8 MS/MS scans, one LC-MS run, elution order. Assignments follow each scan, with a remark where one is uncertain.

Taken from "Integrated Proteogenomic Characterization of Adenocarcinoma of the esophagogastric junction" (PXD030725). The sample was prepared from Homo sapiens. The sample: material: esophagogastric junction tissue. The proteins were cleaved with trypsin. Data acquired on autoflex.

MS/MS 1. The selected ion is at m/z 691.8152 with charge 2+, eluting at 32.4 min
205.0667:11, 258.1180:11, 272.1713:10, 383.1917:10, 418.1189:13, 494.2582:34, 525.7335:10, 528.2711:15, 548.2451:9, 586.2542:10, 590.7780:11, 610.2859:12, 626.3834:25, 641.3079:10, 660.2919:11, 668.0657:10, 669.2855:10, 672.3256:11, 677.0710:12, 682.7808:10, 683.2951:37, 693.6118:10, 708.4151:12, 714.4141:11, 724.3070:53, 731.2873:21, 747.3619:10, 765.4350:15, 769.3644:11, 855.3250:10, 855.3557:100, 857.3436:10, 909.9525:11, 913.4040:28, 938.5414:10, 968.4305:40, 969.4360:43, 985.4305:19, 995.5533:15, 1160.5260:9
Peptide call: TANQLMN(deam)DFAEK (favoured, 75%) / other (outside chance, 25%)
Measured neutral mass: 1381.616 Da
Ion assignments: 494.2582 [y4] | 724.3070 [y6] | 855.3557 [y7] | 968.4305 [y8] | 528.2711 [b5] | 641.3079 [b6-H2O] | 683.2951 [parent-NH3++] | 969.4360 [y8 M+1]

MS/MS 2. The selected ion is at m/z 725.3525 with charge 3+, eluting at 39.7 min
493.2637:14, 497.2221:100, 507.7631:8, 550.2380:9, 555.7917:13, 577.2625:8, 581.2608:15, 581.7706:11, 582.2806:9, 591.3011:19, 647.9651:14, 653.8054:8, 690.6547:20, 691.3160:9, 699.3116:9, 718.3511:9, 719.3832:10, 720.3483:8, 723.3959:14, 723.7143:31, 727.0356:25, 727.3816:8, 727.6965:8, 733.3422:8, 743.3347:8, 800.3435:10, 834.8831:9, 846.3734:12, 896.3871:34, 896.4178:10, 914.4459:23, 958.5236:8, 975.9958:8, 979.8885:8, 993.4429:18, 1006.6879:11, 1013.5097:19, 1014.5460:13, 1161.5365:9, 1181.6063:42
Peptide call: LYVHHTYVPAPPC(cam)TDFTR (probable, 90%)
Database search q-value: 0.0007; Measured neutral mass: 2173.036 Da
Ion assignments: 896.3871 [y7] | 993.4429 [y8] | 497.2221 [y8++] | 1161.5365 [y10] | 581.2608 [y10++] | 914.4459 [b7] | 1013.5097 [b8] | 555.7917 [b9++] | 1181.6063 [b10] | 591.3011 [b10++] | 896.4178 [b7-H2O]

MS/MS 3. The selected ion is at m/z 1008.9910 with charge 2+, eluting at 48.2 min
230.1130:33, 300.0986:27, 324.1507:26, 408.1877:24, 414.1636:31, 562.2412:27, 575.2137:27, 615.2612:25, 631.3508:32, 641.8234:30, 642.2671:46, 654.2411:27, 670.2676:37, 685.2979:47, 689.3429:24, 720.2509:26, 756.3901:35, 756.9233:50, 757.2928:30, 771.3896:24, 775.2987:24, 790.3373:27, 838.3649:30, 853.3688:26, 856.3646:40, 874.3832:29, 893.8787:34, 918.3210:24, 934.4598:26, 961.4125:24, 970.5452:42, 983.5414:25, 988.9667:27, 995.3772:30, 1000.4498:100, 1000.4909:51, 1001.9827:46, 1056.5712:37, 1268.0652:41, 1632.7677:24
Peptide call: ETIDN(deam)NSVSSPLQSLQQR (outside chance, 20%) / ETIDNN(deam)SVSSPLQSLQQR (outside chance, 15%) / other (favoured, 65%)
Too few site-determining ions to place the modification firmly.
Measured neutral mass: 2015.967 Da
Ion assignments, assuming the first: 631.3508 [y5] | 1056.5712 [y9] | 775.2987 [b7] | 874.3832 [b8] | 961.4125 [b9] | 771.3896 [y14-NH3++] | 670.2676 [b6-H2O] | 757.2928 [b7-H2O] | 856.3646 [b8-H2O] | 1000.4909 [parent-NH3++]

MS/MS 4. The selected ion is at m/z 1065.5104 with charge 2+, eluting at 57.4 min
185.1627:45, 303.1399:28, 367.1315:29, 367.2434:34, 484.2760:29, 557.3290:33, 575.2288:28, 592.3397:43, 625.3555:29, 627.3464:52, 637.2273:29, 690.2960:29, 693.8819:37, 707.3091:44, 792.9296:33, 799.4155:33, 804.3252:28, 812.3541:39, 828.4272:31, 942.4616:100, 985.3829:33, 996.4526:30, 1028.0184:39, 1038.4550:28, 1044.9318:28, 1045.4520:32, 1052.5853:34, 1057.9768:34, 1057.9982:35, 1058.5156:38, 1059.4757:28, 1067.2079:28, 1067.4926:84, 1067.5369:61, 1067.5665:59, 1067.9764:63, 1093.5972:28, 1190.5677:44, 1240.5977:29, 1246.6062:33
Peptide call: LDVYLSHNPAGTSVQNMFH (outside chance, 35%) / other (favoured, 65%)
Measured neutral mass: 2129.006 Da
Ion assignments: 303.1399 [y2] | 828.4272 [b7] | 942.4616 [b8]

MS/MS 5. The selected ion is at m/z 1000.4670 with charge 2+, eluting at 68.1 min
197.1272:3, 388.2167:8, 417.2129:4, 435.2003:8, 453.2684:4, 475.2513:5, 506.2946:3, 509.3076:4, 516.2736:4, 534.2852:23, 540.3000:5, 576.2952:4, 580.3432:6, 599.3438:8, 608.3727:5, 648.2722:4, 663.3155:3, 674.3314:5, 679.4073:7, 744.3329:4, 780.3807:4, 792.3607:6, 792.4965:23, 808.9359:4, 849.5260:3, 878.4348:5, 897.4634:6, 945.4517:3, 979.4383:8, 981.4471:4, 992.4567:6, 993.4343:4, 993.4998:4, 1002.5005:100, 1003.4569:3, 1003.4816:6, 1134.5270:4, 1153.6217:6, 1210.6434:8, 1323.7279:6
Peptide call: LSSFVMNSGVWEEVGC(cam)AK (probable, 90%)
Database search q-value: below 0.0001; Measured neutral mass: 1998.919 Da
Ion assignments: 435.2003 [y4] | 663.3155 [y6] | 792.3607 [y7] | 1134.5270 [y10] | 534.2852 [b5] | 417.2129 [b4-H2O] | 516.2736 [b5-H2O] | 506.2946 [a5]

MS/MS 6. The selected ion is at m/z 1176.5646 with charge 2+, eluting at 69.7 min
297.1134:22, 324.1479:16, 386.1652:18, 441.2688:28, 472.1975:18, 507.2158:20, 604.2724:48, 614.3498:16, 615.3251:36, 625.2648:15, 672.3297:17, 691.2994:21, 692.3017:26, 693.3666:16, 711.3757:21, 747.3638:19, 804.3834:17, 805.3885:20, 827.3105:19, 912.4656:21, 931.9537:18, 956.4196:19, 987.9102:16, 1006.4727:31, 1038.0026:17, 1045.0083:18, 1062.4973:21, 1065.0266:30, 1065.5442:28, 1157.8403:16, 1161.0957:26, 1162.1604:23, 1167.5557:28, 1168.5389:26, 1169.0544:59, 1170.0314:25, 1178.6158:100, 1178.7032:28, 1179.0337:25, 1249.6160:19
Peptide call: EVIVGPDTTSYSLADLSPSTHY (probable, 90%)
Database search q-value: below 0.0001; Measured neutral mass: 2351.115 Da
Ion assignments: 507.2158 [y4] | 604.2724 [y5] | 691.2994 [y6] | 804.3834 [y7] | 956.4196 [y18++] | 1062.4973 [y20++] | 441.2688 [b4] | 912.4656 [b9] | 1249.6160 [b12] | 1167.5557 [parent-H2O++]

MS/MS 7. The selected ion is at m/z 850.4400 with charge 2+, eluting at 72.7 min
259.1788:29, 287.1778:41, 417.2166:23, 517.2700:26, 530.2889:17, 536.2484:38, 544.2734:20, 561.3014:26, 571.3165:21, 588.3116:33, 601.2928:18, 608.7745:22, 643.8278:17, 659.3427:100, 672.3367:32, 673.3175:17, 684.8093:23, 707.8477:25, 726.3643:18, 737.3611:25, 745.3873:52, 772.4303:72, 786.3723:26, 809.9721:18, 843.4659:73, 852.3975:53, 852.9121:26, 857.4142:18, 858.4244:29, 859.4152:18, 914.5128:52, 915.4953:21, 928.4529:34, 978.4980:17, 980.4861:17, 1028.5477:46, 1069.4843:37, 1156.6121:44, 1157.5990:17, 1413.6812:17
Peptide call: (+26)-FLEQQNAALAAEVNR (favoured, 70%) / other (outside chance, 30%)
Measured neutral mass: 1698.865 Da
Ion assignments: 517.2700 [y4] | 588.3116 [y5] | 659.3427 [y6] | 772.4303 [y7] | 843.4659 [y8] | 914.5128 [y9] | 1028.5477 [y10] | 1156.6121 [y11] | 1413.6812 [y13] | 287.1778 [b2] | 544.2734 [b4] | 672.3367 [b5] | 786.3723 [b6] | 857.4142 [b7] | 928.4529 [b8] | 259.1788 [a2]

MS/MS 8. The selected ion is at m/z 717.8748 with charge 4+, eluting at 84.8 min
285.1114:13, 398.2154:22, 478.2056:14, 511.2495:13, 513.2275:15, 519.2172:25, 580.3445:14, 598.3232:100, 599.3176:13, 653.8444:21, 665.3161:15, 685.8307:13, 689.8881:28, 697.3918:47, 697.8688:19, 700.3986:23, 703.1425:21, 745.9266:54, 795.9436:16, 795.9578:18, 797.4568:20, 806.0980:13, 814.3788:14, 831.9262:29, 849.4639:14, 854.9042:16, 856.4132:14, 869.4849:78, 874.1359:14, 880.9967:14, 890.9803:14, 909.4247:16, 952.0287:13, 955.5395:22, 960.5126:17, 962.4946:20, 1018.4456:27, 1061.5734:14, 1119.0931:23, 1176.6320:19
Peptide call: GISNM(ox)LDVN(deam)GLFTLSHITQLVLSHNK (probable, 85%) / other (outside chance, 15%)
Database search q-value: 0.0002; Measured neutral mass: 2867.470 Da
Ion assignments: 398.2154 [y3] | 598.3232 [y5] | 697.3918 [y6] | 795.9578 [y14++] | 869.4849 [y15++] | 1061.5734 [y19++] | 1119.0931 [y20++] | 519.2172 [b5] | 1018.4456 [b10]